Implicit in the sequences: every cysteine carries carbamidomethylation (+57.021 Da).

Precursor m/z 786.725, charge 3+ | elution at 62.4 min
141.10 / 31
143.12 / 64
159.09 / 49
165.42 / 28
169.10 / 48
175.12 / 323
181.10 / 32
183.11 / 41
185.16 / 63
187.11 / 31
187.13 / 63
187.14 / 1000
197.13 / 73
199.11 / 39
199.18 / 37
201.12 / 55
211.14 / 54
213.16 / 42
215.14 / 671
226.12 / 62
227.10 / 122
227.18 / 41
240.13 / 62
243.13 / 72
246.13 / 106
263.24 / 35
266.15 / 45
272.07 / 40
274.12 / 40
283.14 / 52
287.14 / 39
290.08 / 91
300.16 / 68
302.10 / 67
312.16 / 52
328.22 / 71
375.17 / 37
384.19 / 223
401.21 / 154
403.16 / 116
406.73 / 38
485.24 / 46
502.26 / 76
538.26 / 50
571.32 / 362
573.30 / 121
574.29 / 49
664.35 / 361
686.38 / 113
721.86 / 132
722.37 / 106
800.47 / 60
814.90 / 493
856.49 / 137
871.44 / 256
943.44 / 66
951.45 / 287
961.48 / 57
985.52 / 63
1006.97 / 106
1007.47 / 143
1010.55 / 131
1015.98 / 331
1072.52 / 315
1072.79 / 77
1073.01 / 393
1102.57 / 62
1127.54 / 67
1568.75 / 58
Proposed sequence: TLIECLGEDADREGLLATPER, 0.99
Modifications: only the fixed ones | Chemical formula: C98H164N28O37S | Calculated mass: 2357.1533 Da | Taxon: Madurella mycetomatis | Residues the ladder does not order: T1-L2, G7-E8, A10-D11, G14-L15, P19-E20
Peak labels: {"y1": 175.12, "internal TP-H2O": 181.10, "a2": 187.14, "b2-H2O": 197.13, "internal TP": 199.11, "internal LI-CO": 199.18, "b2": 215.14, "internal PE": 227.10, "internal LI": 227.18, "internal IE": 243.13, "internal CL-CO": 246.13, "internal EC-H2O": 272.07, "internal CL": 274.12, "y2-NH3": 287.14, "internal EC": 290.08, "internal LGE": 300.16, "internal GED": 302.10, "b3": 328.22, "y3-NH3": 384.19, "y3": 401.21, "internal IEC": 403.16, "y4-NH3": 485.24, "y4": 502.26, "y10^2": 571.32, "y5": 573.30, "y12^2": 664.35, "y6": 686.38, "y13^2": 721.86, "y15^2": 814.90, "y8": 856.49, "y16^2": 871.44, "y17^2": 951.45, "y9": 985.52, "y18-H2O^2": 1006.97, "y18-NH3^2": 1007.47, "y18^2": 1015.98, "y19^2": 1072.52}

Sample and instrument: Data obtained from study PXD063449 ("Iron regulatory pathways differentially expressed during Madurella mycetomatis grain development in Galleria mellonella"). The specimen is from Madurella mycetomatis. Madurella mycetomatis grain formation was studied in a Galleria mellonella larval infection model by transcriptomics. Mycelia grown 7 days in iron-deplete medium, ground in liquid nitrogen, SDS lysis, FASP tryptic digest; 250 ng peptides on Dionex RSLCnano with Q Exactive, 2 h 13 min gradient, Top15 DDA; Proteome Discoverer search. Experimental condition: strain: MM55; material: mycelia; treatment: iron limitation; time: 7 days; medium: iron-deplete yeast nitrogen base with glucose and glutamine, pH 6.5; extract: SDS lysate, FASP tryptic digest. The digest was prepared with trypsin. Instrument: Q Exactive, HCD.